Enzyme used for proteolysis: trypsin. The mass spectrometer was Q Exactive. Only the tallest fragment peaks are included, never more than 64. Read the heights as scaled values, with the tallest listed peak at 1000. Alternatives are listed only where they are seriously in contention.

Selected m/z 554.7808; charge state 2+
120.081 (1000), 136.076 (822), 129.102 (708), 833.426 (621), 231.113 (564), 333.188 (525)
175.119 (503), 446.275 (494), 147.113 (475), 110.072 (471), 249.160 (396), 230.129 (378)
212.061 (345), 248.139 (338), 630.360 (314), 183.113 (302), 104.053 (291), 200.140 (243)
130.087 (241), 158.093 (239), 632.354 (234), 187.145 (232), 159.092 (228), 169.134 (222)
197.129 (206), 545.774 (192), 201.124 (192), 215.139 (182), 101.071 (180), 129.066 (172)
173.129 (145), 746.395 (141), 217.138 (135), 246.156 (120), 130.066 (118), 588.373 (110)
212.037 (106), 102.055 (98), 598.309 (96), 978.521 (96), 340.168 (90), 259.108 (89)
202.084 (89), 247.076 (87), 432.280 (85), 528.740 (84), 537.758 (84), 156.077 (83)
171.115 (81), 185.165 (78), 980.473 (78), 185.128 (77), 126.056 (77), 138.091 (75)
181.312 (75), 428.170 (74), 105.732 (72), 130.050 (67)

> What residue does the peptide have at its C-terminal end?
R (arginine).

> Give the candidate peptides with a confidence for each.
1. QFSNWLSAR (confident)

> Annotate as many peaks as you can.
120.081	imm F
833.426	y7
333.188	y3
175.119	y1
446.275	y4
248.139	a2
158.093	y1-NH3
632.354	y5
159.092	imm W
545.774	parent-H2O²⁺
101.071	a1
746.395	y6
246.156	y2
259.108	b2-NH3

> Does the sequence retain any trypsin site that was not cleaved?
No.

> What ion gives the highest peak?
That's imm F at m/z 120.081, in other words the immonium ion of phenylalanine.

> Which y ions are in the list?
y1, y2, y3, y4, y5, y6 and y7.